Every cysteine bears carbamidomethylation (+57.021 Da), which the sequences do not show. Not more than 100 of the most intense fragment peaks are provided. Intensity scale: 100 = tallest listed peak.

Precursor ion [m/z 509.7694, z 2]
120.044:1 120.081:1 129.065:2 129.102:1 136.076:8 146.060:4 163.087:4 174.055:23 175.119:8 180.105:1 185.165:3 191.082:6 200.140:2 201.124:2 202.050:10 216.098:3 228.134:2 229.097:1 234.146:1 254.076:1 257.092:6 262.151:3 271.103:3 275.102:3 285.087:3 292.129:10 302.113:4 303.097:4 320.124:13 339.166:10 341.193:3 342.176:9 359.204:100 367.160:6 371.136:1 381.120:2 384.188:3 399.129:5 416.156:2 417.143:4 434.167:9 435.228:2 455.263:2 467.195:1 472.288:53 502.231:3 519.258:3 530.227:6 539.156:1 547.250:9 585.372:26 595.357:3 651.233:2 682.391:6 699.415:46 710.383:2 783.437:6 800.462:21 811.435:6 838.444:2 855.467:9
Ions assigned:
175.119	y1 +R
262.151	y2 +S
359.204	y3 +P
472.288	y4 +L
585.372	y5 +L
699.415	y6 +N
800.462	y7 +T
320.124	b2 +W(diox)T
434.167	b3 +N
547.250	b4 +L
341.193	y3-H2O
342.176	y3-NH3
455.263	y4-NH3
228.134	y4-NH3 2+
682.391	y6-NH3
783.437	y7-NH3
302.113	b2-H2O
416.156	b3-H2O
417.143	b3-NH3
530.227	b4-NH3
191.082	a1
292.129	a2
519.258	a4
216.098	int(TN)
Match: W(diox)TNLLPSR 90%
Elemental formula: C45H71N13O14
Monoisotopic mass: 1017.5243 Da
Error: -0.1 ppm
Cleavages seen: 7 of 7
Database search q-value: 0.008
Precursor neutral mass: 1017.524 Da
Order taken from the database: none

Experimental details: Species listed for the study: Spodoptera frugiperda and Trichoplusia ni. Conditions of this sample: strain: High Five; material: cells; extract: tryptic peptides, high pH reversed-phase prefractionated; method: MaxQuant Andromeda peak list, HCD FTMS. Protein digestion was performed with trypsin. Peaks come from MaxQuant's processed lists, in which most multiply charged fragments are given as 1+.